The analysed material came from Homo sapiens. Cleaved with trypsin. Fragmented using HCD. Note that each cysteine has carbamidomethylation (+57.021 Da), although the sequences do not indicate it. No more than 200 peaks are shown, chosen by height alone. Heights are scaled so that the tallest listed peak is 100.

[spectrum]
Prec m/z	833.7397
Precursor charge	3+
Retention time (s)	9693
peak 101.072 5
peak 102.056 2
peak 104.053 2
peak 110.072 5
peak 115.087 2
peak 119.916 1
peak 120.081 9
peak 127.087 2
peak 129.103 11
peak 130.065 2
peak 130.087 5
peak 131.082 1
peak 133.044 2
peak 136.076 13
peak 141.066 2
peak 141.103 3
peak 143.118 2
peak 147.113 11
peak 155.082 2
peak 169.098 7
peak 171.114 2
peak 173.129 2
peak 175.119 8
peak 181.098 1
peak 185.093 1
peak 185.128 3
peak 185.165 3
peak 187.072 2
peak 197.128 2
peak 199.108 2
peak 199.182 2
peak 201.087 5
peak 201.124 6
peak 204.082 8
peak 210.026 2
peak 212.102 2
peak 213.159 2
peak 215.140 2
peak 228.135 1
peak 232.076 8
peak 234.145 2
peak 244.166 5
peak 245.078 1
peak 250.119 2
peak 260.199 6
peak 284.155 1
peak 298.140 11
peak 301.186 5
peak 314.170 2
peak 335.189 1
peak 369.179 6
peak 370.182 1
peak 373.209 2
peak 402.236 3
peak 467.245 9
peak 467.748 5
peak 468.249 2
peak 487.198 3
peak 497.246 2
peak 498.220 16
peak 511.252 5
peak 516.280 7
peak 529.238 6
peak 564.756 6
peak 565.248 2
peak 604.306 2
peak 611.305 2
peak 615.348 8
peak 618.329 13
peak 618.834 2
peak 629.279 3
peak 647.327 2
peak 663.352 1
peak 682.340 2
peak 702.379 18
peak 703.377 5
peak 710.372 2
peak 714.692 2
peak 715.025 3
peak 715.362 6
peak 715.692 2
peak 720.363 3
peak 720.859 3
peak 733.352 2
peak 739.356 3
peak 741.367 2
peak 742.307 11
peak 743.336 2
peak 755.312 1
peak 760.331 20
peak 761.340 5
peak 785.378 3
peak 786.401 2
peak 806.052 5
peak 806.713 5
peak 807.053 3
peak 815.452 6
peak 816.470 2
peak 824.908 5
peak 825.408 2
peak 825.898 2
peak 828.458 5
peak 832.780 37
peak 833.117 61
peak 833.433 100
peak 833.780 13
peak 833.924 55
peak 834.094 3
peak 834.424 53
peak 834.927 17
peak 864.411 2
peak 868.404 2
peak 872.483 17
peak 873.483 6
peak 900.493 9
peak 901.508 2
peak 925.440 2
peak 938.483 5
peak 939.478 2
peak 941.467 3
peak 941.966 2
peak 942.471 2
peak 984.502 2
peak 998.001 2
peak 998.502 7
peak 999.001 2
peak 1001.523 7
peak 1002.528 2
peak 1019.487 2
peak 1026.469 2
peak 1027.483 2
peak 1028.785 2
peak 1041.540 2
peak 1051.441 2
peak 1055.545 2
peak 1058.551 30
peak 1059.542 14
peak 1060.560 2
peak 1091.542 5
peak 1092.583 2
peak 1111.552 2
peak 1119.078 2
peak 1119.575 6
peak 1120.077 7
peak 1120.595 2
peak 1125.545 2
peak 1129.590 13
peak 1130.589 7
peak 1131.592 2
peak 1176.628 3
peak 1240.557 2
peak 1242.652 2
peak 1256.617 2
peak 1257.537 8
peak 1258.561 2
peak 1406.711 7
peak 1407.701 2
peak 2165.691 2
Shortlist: {"CAPASSSVPAEAELAGEGISVNTGPK": 0.99}
Modified residues: only the fixed ones; Elemental formula: C104H171N29O40S; Precursor mass error: +0.6 ppm; Backbone bonds with an ion: 16 of 25; Source protein: Phosducin-like protein (PDCL, Q13371); Precursor neutral mass: 2498.197 Da
Peak identities: 147.113 y(1); 244.166 y(2); 301.186 y(3); 402.236 y(4); 516.280 y(5); 615.348 y(6); 702.379 y(7); 872.483 y(9); 1001.523 y(10); 1058.551 y(11); 1129.590 y(12); 786.401 y(16)^2; 232.076 b(2); 487.198 b(5); 760.331 b(8); 1257.537 b(13); 129.103 y(1)-18; 130.087 y(1)-17; 984.502 y(10)-17; 998.001 y(21)-18^2; 998.502 y(21)-17^2; 133.044 a(1); 204.082 a(2); 127.087 internal GP-28; 141.103 internal AP-28; 143.118 internal GI-28; 155.082 internal GP; 169.098 internal AP; 171.114 internal GI; 173.129 internal IS-28; 185.128 internal LA; 187.072 internal GE; 197.128 internal VP; 201.087 internal AE; 201.124 internal IS; 298.140 internal PAE; 314.170 internal AEL; 369.179 internal PAEA; 498.220 internal PAEAE; 611.305 internal PAEAEL; 102.056 immonium E; 370.182 internal PAEA iso1; 703.377 y(7) iso1; 761.340 b(8) iso1; 873.483 y(9) iso1; 999.001 y(21)-17^2 iso1; 1002.528 y(10) iso1; 1130.589 y(12) iso1; 1131.592 y(12) iso2